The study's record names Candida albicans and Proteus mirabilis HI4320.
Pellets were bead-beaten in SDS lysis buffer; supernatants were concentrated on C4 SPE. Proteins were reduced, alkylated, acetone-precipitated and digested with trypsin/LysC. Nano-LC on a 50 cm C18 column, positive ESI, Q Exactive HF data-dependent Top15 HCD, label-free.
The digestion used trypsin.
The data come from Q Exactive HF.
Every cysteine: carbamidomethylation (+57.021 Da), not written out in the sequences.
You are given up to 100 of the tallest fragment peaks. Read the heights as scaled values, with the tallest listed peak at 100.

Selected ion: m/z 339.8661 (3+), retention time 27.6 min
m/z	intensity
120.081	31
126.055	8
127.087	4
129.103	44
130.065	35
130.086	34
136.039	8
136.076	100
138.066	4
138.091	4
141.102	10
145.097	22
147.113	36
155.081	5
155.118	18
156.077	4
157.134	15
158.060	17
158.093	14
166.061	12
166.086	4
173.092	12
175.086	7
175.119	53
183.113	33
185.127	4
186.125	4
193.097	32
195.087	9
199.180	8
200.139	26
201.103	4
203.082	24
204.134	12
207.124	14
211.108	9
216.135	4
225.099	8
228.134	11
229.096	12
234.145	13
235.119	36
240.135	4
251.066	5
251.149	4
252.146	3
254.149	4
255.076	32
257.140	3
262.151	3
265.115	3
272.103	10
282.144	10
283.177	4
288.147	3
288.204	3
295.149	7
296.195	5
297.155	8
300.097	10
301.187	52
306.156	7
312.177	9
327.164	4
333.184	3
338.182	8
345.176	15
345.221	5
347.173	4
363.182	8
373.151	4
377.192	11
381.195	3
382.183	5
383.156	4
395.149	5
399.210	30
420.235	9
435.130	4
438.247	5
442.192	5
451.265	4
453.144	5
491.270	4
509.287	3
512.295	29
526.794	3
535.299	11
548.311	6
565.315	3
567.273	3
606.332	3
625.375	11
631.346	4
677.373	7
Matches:
- LNIAAPHPGK (0.99)
Modified residues: none; Calculated mass: 1016.5767 Da; Explained intensity: 23%; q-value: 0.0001
Marked peaks: 147.113: y1, 204.134: y2, 301.187: y3, 438.247: y4, 535.299: y5, 606.332: y6, 677.373: y7, 228.134: b2, 129.103: y1-H2O, 130.086: y1-NH3, 186.125: y2-H2O, 283.177: y3-H2O, 420.235: y4-H2O, 211.108: b2-NH3, 200.139: a2